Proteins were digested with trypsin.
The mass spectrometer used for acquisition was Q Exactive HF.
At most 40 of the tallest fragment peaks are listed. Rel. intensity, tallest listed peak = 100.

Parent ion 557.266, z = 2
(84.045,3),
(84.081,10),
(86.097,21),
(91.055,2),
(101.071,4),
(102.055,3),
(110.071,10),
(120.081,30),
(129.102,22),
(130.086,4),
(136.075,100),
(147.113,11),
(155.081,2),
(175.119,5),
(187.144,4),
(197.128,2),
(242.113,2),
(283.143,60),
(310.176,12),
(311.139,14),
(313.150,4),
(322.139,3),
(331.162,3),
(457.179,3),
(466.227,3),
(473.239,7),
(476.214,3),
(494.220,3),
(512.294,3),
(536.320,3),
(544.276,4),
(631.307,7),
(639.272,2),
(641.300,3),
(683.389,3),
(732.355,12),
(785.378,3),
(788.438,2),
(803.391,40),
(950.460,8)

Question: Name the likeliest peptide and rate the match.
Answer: YFATSAYYK
Probability: 99%

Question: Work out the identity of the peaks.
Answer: {"147.113": "y1", "310.176": "y2", "473.239": "y3", "544.276": "y4", "631.307": "y5", "732.355": "y6", "803.391": "y7", "950.460": "y8", "311.139": "b2", "129.102": "y1-H2O", "130.086": "y1-NH3", "785.378": "y7-H2O", "283.143": "a2", "322.139": "int. SAY", "331.162": "int. ATSA", "84.081": "imm. K-NH3", "120.081": "imm. F", "136.075": "imm. Y"}

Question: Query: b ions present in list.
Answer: b2.

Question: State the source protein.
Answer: Serine protease K12H4.7 (A0A7M7QNF4), residues 69 to 77.